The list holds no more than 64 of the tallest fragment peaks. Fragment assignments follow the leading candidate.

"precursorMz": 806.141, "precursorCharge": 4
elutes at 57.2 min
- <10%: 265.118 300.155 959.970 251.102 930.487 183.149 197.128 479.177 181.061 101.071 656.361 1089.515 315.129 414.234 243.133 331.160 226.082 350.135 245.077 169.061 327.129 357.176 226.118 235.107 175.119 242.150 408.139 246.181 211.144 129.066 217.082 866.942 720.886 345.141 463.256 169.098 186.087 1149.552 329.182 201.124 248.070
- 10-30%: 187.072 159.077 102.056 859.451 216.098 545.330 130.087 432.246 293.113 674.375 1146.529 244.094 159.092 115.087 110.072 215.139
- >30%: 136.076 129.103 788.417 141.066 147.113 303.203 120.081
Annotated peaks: 136.08 [Imm-Y], 129.10 [y_1-18], 788.42 [y_7], 147.11 [y_1], 303.20 [y_3], 187.07 [b_2], 159.08 [a_2], 102.06 [Imm-E], 859.45 [y_8], 216.10 [SQ internal], 545.33 [y_5], 130.09 [y_1-17], 432.25 [y_4], 293.11 [YE internal], 674.38 [y_6], 1146.53 [b_19^2], 244.09 [NE internal], 215.14 [EL-28 internal], 265.12 [YE-28 internal], 300.16 [LEG internal], 959.97 [b_16^2], 930.49 [y_9], 479.18 [b_4], 101.07 [Imm-Q], 656.36 [y_6-18], 315.13 [ANE internal], 414.23 [y_4-18], 243.13 [EL internal], 226.08 [NE-18 internal], 350.14 [b_3], 245.08 [ED internal], 169.06 [b_2-18], 327.13 [ESQ-18 internal], 357.18 [NEL internal], 242.15 [QI internal], 408.14 [DYE internal], 246.18 [y_2], 217.08 [ES internal], 345.14 [ESQ internal], 186.09 [AN internal], 329.18 [SQI internal]
Interpretation: ADYESQIKELEDRLLDEEDAANELEGVK
Confidence in the match: 90%
Elemental formula: C136H217N35O55 | Explained intensity: 75% | Cleavages seen: 13 of 27 | Residues whose order the peaks leave open: A1-D2, S5-D16, E17-D19

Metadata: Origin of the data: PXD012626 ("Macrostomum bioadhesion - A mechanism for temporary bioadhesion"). Sample source (organism): Macrostomum lignano. Sample conditions: strain: DV1. Digestion of the proteins employed trypsin. Instrument and fragmentation method: Q Exactive, HCD.